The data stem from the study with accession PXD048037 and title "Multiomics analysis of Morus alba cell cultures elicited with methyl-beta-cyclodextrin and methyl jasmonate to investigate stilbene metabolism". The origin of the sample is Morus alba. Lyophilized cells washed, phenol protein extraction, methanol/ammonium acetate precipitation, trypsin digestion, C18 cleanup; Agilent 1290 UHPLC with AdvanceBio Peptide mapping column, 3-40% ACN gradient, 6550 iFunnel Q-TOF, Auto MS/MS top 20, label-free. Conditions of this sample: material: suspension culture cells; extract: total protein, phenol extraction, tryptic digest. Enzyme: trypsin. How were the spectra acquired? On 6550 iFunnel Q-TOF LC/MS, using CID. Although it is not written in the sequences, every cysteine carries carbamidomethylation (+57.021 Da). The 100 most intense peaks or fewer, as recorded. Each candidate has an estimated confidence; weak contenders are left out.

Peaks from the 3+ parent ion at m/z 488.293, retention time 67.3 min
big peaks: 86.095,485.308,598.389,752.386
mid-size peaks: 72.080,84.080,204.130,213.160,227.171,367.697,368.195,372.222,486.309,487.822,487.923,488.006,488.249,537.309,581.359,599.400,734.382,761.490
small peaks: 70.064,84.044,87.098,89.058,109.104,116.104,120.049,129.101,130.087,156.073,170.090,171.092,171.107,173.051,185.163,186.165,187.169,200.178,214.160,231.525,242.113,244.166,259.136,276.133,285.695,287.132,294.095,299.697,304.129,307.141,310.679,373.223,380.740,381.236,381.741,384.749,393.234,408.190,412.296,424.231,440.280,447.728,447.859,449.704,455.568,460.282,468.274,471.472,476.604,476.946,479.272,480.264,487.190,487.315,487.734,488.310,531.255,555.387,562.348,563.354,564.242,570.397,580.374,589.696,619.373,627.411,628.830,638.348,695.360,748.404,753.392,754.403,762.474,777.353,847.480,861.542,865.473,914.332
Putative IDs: {"(+43.01)-SKILIIGGTGYIGK": "50%", "SK(+43.01)ILIIGGTGYIGK": "40%"}
Too few site-determining ions to place the modification firmly.
Assigned peaks under the best match: 86.10 [imm. L/I] | 598.39 [b5+] | 485.31 [b4+] | 752.39 [y8+] | 204.13 [y2+] | 537.31 [y5+] | 367.70 [y8-H2O++] | 734.38 [y8-H2O+] | 84.08 [imm. K-NH3] | 486.31 [b4+ 13C] | 372.22 [b3+] | 581.36 [b5-NH3+] | 638.35 [y6+] | 87.10 [imm. L/I 13C] | 753.39 [y8+ 13C] | 310.68 [y6-H2O++] | 384.75 [b7++] | 259.14 [b2+] | 468.27 [b4-NH3+] | 580.37 [b5-H2O+] | 299.70 [b5++] | 242.11 [b2-NH3+] | 130.09 [y1-NH3+] | 424.23 [y9-H2O++] | 129.10 [y1-H2O+] | 373.22 [b3+ 13C] | 865.47 [y9+] | 570.40 [a5+] | 487.32 [b4+ 13C2] | 695.36 [y7+]